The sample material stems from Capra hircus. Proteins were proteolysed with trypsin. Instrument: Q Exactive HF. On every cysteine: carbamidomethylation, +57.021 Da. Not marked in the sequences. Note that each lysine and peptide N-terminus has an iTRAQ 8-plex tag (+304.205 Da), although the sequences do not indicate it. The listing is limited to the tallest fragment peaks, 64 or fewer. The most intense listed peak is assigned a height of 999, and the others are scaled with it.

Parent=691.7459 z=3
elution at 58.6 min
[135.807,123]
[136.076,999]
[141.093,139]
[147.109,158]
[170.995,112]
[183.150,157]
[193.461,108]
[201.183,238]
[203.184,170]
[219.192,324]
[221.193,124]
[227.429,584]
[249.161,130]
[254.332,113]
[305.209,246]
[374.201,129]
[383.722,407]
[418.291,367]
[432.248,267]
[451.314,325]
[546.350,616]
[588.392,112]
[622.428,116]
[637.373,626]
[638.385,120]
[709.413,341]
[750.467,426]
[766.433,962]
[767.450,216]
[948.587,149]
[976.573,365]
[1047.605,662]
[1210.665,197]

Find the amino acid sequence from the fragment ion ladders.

The neutral mass of the precursor (m/z 691.7459, 3+) is 2072.216 Da.

y ions: C-terminus first, starting mass water plus a proton (19.018):
y1 451.314: +432.296 = K(+304.21)
y3 637.373: +186.059 = tentatively A + D, or E + G, order unknown
y4 750.467: +113.094 = L/I
From the end of the y ladder to the whole peptide (MH+): 1322.76 = an unassigned stretch

b series, read from the N-terminus, starting from a proton (1.007):
b1 418.291: +417.284 = L/I with the terminal +304.21
b2 546.350: +128.059 = Q
b3 709.413: +163.063 = Y
b4 766.433: +57.020 = G
b6 976.573: +210.140 = tentatively L/I + P, order unknown
b7 1047.605: +71.032 = A
b8 1210.665: +163.060 = Y

Between the cleavages of b 1210.665 and y 750.467, by the precursor mass: 113.10 = L/I

Result: LQYG[210.140 Da]AYLL[186.059 Da]K, incomplete where a mass is shown. I and L are not distinguished.

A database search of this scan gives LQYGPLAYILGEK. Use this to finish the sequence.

The gap of 210.140 is PL, calculated 210.137.
The gap of 186.059 is GE, calculated 186.064.
The whole peptide comes to 2072.213 Da, against 2072.216 measured.

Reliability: 0.99
Annotated peaks:
- 136.076: imm. Y
- 766.433: b4
- 1047.605: b7
- 637.373: y3
- 546.350: b2
- 750.467: y4
- 418.291: b1
- 976.573: b6
- 709.413: b3
- 451.314: y1
- 305.209: intact tag
- 1210.665: b8